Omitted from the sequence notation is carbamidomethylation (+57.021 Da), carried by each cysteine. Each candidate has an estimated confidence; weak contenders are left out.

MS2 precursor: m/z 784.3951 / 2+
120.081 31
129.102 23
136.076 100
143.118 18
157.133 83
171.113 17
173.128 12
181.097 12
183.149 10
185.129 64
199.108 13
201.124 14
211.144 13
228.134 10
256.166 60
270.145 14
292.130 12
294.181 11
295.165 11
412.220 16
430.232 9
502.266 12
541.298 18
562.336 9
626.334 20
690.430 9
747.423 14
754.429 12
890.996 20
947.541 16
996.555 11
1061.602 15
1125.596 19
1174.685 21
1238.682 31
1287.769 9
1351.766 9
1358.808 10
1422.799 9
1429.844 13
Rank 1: AAAECVGLPLYQYL (prob. 0.45)
Ion assignments:
y2	295.165
immonium Y	136.076

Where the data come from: Enzyme used for proteolysis: trypsin. Acquisition: HCD on Orbitrap Exploris 480.